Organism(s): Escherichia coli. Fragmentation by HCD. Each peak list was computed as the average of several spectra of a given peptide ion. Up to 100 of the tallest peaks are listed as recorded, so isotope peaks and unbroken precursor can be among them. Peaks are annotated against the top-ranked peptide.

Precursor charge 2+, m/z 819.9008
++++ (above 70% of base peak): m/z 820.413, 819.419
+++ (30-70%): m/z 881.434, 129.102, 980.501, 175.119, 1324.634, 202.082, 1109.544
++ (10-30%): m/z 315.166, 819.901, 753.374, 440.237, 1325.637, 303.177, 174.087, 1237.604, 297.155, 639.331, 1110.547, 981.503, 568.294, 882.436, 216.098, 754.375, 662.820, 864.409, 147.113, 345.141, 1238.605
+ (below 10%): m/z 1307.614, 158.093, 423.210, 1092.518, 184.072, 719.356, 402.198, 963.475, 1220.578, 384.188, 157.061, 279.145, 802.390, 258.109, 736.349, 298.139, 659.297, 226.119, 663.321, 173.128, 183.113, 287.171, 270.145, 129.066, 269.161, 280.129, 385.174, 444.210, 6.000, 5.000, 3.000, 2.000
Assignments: 175.119 -> y1+ +R, 303.177 -> y2+ +Q, 440.237 -> y3+ +H, 568.294 -> y4+ +Q, 639.331 -> y5+ +A, 753.374 -> y6+ +N, 881.434 -> y7+ +Q, 980.501 -> y8+ +V, 1109.544 -> y9+ +E, 1237.604 -> y10+ +Q, 1324.634 -> y11+ +S, 662.820 -> y11++, 719.356 -> y12++ +L, 202.082 -> b2+ +NS, 315.166 -> b3+ +L, 402.198 -> b4+ +S, 659.297 -> b6+ +QE, 158.093 -> y1-NH3+, 423.210 -> y3-NH3+, 736.349 -> y6-NH3+, 864.409 -> y7-NH3+, 963.475 -> y8-NH3+, 1092.518 -> y9-NH3+, 1220.578 -> y10-NH3+, 1307.614 -> y11-NH3+, 184.072 -> b2-H2O+, 297.155 -> b3-H2O+, 298.139 -> b3-NH3+, 384.188 -> b4-H2O+, 385.174 -> b4-NH3+, 174.087 -> a2+, 287.171 -> a3+, 819.901 -> prec++, 216.098 -> internal SQ, 258.109 -> internal QE, 345.141 -> internal SQE, 444.210 -> internal SQEV, 663.321 -> y11++ 13C, 754.375 -> y6+ 13C, 882.436 -> y7+ 13C, 981.503 -> y8+ 13C, 1110.547 -> y9+ 13C, 1238.605 -> y10+ 13C, 1325.637 -> y11+ 13C
Candidate: NSLSQEVQNAQHQR (confidence 0.99)
PTMs: none | Chemical formula: C65H107N25O25 | Share of listed intensity explained: 71% | Bond coverage: 12 of 13 | Protein match: Cell division protein ZapB (zapB, P0AF36) | Order not shown by the fragments: N1-S2